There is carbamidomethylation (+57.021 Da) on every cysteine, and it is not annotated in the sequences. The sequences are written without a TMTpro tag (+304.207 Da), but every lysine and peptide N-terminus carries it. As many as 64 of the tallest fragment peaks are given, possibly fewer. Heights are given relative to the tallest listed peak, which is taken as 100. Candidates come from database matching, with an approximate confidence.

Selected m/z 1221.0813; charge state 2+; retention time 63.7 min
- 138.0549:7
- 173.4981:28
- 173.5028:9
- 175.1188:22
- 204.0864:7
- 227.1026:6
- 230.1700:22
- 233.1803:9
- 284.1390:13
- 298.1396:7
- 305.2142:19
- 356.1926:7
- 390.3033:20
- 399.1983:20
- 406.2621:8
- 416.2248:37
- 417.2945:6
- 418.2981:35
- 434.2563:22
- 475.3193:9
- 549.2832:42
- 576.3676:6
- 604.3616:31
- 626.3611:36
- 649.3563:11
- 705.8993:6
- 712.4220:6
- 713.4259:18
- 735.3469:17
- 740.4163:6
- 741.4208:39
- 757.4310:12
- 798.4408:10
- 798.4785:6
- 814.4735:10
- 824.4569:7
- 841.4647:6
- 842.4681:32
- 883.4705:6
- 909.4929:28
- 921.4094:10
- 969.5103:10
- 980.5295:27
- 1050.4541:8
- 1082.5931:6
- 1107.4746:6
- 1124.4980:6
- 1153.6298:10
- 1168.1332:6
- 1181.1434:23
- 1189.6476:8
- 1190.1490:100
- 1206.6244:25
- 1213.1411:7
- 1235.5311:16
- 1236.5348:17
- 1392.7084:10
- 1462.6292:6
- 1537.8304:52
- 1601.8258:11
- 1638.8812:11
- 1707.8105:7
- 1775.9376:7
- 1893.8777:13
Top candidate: EDGEGEEGQPEAPWPLPSGR [99%]
Molecular formula: C99[13C]7H158N26[15N]2O38
Calculated monoisotopic mass: 2440.1467 Da
Backbone bonds with an ion: 12 of 19
Assigned peaks: 549.2832 -> b2 | 416.2248 -> y4 | 626.3611 -> y6 | 909.4929 -> y8 | 980.5295 -> y9 | 1206.6244 -> y11 | 434.2563 -> b1 | 175.1188 -> y1 | 399.1983 -> y4-NH3 | 305.2142 -> cleaved tag | 735.3469 -> b4 | 1236.5348 -> b9 M+1 | 1235.5311 -> b9 | 921.4094 -> b6 | 406.2621 -> a1 | 1050.4541 -> b7 | 298.1396 -> int(PEA) | 1107.4746 -> b8

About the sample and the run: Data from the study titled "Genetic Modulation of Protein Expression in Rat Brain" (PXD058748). The material is from Rattus norvegicus. Conditions of this sample: material: whole brain. The proteins underwent trypsin digestion. For these measurements the instrument was Orbitrap Fusion and fragmentation was done by HCD.